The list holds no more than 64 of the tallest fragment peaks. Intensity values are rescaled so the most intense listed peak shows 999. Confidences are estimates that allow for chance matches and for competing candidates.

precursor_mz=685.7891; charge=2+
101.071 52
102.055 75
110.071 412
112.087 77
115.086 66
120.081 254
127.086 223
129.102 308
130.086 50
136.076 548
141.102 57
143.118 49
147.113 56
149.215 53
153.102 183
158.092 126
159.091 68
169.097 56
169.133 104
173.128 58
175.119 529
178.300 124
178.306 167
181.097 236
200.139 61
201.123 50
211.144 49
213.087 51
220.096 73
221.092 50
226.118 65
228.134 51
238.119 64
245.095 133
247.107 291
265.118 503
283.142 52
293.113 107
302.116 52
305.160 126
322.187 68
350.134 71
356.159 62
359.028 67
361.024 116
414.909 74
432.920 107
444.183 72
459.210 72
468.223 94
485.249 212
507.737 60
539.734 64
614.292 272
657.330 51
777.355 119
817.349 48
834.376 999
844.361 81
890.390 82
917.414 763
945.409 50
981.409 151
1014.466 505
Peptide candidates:
1) EYPM[+15.9949]GYEYFR, very high
Modifications: oxidation on M4
Chemical formula: C64H83N13O19S
Calculated monoisotopic mass: 1369.5649 Da
Bond coverage: 8 of 9
From protein: Complex 1 LYR protein domain-containing protein (O3P69_010689, A0AAW0TFR3)
Neutral mass: 1369.564 Da
Order not shown by the fragments: E1-Y2
Interpreted peaks:
102.055 a1
112.087 R-NH3 immonium
120.081 F immonium
136.076 Y immonium
158.092 y1-NH3
175.119 y1
221.092 internal GY
245.095 internal PM[+15.9949]
265.118 a2
293.113 b2
302.116 internal PM[+15.9949]G
305.160 y2-NH3
322.187 y2
350.134 internal GYE
468.223 y3-NH3
485.249 y3
507.737 y8-CH4SO++
539.734 y8++
614.292 y4
777.355 y5
817.349 y6-NH3
834.376 y6
917.414 y7-CH4SO
981.409 y7
1014.466 y8-CH4SO

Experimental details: Sample organism: Scylla paramamosain. Gill proteins extracted with 8 M urea and sonication, cleaned up, separated by SDS-PAGE in five fractions, in-gel trypsin digestion, fractions pooled; C18 nanoLC with 194 min gradient on Orbitrap Fusion Lumos, DDA HCD; MaxQuant LFQ. enzyme=trypsin. Recorded with HCD fragmentation (instrument: Orbitrap Fusion Lumos).